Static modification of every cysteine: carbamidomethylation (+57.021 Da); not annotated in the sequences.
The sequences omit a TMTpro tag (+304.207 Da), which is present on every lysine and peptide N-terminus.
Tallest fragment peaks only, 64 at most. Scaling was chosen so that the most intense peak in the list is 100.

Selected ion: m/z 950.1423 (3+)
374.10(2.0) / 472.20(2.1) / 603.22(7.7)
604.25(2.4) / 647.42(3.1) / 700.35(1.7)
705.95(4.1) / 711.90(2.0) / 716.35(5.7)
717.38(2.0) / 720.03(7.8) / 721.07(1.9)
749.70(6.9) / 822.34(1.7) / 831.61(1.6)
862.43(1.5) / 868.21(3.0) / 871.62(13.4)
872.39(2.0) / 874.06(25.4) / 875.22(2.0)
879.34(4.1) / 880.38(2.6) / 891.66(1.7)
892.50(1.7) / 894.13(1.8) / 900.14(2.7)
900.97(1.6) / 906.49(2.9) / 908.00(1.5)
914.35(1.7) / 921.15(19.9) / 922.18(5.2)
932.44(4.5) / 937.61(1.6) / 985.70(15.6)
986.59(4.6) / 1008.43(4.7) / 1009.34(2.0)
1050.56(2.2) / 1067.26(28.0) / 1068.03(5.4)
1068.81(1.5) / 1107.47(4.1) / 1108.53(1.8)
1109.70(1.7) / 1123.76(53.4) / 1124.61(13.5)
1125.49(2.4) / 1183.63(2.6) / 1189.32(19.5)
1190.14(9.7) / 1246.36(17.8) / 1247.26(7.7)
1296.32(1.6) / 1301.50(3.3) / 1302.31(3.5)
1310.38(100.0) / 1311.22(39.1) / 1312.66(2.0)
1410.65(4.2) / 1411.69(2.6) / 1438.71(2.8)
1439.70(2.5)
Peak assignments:
472.20  y4
603.22  y5
716.35  y6
879.34  y7
1008.43  y8
1107.47  y9
900.14  y15(2+)
1050.56  b7
871.62  b13(2+)
921.15  b14(2+)
985.70  b15(2+)
1067.26  b16(2+)
1123.76  b17(2+)
1189.32  b18(2+)
1246.36  b19(2+)
1310.38  b20(2+)
604.25  y5 13C
717.38  y6 13C
880.38  y7 13C
1009.34  y8 13C
1108.53  y9 13C
Sequence: AVYLGELPHDQDVVEYIMNQPN [secure]
Modified residues: only the fixed ones
Elemental formula: C121[13C]7H195N29[15N]2O40S
Calculated mass: 2847.4074 Da
Explained intensity: 61%
Bond coverage: 9 of 21
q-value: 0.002
From protein: UDP-glucose:glycoprotein glucosyltransferase 1 (UGGT1, Q9NYU2)
Protein's organism: Homo sapiens
Precursor neutral mass: 2847.405 Da
Cleavage: one end was not made by the enzyme
Order not fixed by the main ion series: A1-L7, P8-V13, P21-N22

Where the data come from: Organism: Homo sapiens. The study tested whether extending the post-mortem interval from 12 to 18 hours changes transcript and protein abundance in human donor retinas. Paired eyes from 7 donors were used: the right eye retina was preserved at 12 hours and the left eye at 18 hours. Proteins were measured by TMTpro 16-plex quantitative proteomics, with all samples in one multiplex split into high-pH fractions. Protease: trypsin. Instrument: Orbitrap Eclipse (fragmentation by CID). Fragment masses are of low resolution, good to about 0.5 m/z.